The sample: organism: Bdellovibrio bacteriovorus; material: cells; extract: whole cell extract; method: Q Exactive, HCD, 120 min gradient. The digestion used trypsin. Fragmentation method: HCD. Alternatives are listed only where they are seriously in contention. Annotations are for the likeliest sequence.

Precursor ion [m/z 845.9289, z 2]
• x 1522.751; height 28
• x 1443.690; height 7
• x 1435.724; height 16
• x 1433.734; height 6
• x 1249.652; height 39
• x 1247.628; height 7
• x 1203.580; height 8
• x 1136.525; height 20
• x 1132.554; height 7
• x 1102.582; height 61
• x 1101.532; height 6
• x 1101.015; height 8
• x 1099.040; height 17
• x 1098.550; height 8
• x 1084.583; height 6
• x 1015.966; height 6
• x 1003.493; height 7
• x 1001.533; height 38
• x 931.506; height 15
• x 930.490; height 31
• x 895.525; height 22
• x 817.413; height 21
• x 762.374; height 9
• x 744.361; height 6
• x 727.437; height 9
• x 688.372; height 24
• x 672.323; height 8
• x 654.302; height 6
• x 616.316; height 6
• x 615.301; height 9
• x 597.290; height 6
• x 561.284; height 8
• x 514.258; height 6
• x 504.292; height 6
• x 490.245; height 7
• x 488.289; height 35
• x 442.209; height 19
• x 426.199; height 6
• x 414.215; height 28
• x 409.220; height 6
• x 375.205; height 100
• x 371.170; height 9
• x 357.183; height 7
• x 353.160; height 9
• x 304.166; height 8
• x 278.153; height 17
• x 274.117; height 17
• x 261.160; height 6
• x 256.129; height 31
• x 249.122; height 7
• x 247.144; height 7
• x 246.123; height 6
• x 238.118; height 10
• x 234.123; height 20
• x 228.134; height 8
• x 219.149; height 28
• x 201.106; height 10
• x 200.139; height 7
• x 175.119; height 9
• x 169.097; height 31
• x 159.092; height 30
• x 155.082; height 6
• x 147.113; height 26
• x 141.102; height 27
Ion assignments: 375.205 [y3] | 1102.582 [y10] | 1249.652 [y11] | 1001.533 [y9] | 488.289 [y4] | 256.129 [b3] | 169.097 [b2] | 930.490 [y8] | 159.092 [immonium W] | 414.215 [a4] | 1522.751 [y13] | 141.102 [a2] | 147.113 [y1] | 688.372 [y6] | 817.413 [y7] | 442.209 [b4] | 274.117 [internal SW] | 278.153 [y2] | 1435.724 [y12] | 238.118 [b3-H2O] | 371.170 [internal PSW] | 353.160 [internal PSW-H2O] | 228.134 [a3] | 249.122 [internal FT] | 1003.493 [b9] | 246.123 [internal SW-CO]
Proposed sequence: APSWFTALEAELPMK
Confidence: very strong, 99%
Runners-up: none close
Theoretical neutral mass: 1689.8436 Da
Precursor error: -0.2 ppm
Matched intensity: 66%
Backbone bonds with an ion: 12 of 14
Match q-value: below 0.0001
Protein match: rRNA methyltransferase (Bd0690, Q6MPZ8)
Precursor neutral mass: 1689.843 Da